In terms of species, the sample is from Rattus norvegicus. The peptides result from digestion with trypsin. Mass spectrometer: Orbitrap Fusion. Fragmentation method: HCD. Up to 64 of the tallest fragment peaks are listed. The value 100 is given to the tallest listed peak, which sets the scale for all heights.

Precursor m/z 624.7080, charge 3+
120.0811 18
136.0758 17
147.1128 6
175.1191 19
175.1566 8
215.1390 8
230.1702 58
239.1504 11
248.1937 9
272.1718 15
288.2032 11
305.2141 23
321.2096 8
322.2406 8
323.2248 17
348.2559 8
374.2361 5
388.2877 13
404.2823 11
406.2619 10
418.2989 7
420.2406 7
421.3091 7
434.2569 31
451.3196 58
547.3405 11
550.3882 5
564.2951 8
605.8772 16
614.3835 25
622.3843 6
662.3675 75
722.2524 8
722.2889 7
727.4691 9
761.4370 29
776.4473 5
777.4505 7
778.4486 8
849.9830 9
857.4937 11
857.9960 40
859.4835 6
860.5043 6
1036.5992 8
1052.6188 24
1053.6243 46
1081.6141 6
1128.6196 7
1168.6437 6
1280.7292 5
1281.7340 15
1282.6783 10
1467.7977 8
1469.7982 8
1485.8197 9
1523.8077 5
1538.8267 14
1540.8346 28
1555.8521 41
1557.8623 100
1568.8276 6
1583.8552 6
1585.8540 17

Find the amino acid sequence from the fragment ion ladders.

The 3+ precursor ion, m/z 624.7080, has neutral mass 1871.102 Da.

Here is the y series, read from the C-terminus and starting from water plus a proton (19.018):
y1 451.3196: +432.3018 = K(+304.21)
y2 614.3835: +163.0639 = Y
y3 727.4691: +113.0856 = L/I
Interval from the last y ion to the full peptide (MH+): 1144.64 = a stretch that the mass alone does not identify

Reading the b ions from the N-terminus, with a proton (1.007) as the start:
b1 434.2569: +433.2496 = E with the terminal +304.21
b2 547.3405: +113.0836 = L/I
b3 662.3675: +115.0270 = D
b4 761.4370: +99.0695 = V
b5 860.5043: +99.0673 = V

Joining the ladders at b 860.5043 and y 727.4691: 285.14 = a gap consistent with E + R, or V + W

From these steps alone: [TMTpro]-ELDVV(285.14 Da)LYK[TMTpro]. Mass does not tell L from I, so L stands for either.

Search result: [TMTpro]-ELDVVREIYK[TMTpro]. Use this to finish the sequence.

Gap 285.14 -> RE (285.144)
The whole peptide comes to 1871.101 Da, against 1871.102 measured.

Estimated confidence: 99%
Explained peaks: [(136.0758, "immonium Y"), (305.2141, "tag ion"), (406.2619, "a1"), (420.2406, "y4-NH3^2"), (434.2569, "b1"), (451.3196, "y1"), (547.3405, "b2"), (605.8772, "y7^2"), (614.3835, "y2"), (662.3675, "b3"), (727.4691, "y3"), (761.4370, "b4"), (860.5043, "b5"), (1128.6196, "b7-NH3")]